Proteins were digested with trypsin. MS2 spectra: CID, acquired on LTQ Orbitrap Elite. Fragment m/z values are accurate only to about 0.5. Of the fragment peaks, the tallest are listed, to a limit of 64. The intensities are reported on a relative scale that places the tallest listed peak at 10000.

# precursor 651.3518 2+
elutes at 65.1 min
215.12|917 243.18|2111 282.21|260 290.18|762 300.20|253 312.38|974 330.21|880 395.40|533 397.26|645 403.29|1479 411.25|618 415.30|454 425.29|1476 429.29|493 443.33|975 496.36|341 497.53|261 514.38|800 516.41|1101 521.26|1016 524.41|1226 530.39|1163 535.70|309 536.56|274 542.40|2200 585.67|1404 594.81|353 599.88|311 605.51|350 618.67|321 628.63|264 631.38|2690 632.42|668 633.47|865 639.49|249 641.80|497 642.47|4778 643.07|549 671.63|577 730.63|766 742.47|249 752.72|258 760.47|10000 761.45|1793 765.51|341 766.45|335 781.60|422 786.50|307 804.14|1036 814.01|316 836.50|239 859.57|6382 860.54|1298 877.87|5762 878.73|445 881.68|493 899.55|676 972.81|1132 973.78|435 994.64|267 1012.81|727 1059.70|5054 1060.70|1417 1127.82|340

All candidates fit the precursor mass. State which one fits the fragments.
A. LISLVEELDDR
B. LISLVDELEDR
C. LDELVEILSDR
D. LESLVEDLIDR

Final answer: D, LESLVEDLIDR. Matched b and y fragment ions: 4 for A, 5 for B, 4 for C and 19 for D.

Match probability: 0.99
Fragment ions: 290.18 [y2+]; 403.29 [y3+]; 516.41 [y4+]; 631.38 [y5+]; 760.47 [y6+]; 859.57 [y7+]; 1059.70 [y9+]; 530.39 [y9++]; 243.18 [b2+]; 330.21 [b3+]; 443.33 [b4+]; 542.40 [b5+]; 786.50 [b7+]; 899.55 [b8+]; 742.47 [y6-H2O+]; 312.38 [b3-H2O+]; 425.29 [b4-H2O+]; 524.41 [b5-H2O+]; 881.68 [b8-H2O+]; 994.64 [b9-H2O+]; 215.12 [a2+]; 415.30 [a4+]; 514.38 [a5+]; 642.47 [parent-H2O++]; 632.42 [y5+ isotope]; 761.45 [y6+ isotope]; 860.54 [y7+ isotope]; 1060.70 [y9+ isotope]